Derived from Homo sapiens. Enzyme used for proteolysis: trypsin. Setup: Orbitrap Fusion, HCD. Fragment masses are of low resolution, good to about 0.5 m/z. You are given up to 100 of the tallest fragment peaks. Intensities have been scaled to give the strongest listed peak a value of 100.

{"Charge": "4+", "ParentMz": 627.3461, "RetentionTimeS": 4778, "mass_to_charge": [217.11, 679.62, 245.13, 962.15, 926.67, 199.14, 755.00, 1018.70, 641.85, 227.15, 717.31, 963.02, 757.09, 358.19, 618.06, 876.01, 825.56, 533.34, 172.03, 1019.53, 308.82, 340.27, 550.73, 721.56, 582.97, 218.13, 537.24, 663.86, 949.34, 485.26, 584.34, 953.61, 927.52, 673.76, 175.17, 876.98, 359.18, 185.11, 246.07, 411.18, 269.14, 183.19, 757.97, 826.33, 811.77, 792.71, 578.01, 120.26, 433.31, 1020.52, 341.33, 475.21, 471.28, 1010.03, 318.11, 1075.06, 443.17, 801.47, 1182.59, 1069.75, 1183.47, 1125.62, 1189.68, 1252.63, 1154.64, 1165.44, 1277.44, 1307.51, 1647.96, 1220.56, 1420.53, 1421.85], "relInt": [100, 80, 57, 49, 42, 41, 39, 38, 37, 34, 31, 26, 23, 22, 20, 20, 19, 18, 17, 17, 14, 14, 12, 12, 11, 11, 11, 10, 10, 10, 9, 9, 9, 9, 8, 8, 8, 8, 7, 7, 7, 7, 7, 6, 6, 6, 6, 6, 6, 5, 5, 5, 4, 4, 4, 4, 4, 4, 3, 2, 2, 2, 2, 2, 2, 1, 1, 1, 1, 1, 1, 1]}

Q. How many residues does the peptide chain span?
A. 22 amino acid residues.

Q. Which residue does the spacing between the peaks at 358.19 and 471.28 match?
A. The residue mass of leucine or isoleucine (L/I) is 113.08, which matches the gap of 113.09.

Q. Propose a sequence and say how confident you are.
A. MLLIIATTHADIMHLTDSVVRR
Estimated probability: 0.98

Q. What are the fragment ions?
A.
mz,ion
175.17,y1
217.11,a2
227.15,b2-H2O
245.13,b2
308.82,y5++
340.27,b3-H2O
358.19,b3
471.28,b4
533.34,b10++
550.73,y14+++
584.34,b5
618.06,y16+++
641.85,y17+++
663.86,y11++
679.62,y18+++
717.31,y19+++
721.56,y12++
755.00,y20+++
757.09,y13++
792.71,y21+++
825.56,y14++
876.01,y15++
926.67,y16++
962.15,y17++
1018.70,y18++
1075.06,y19++

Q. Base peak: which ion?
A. m/z 217.11 corresponds to a2, i.e. the first 2 residues (ML), charge 1+, minus CO.

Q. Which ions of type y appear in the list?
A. y1, y5, y11, y12, y13, y14, y15, y16, y17, y18, y19, y20 and y21.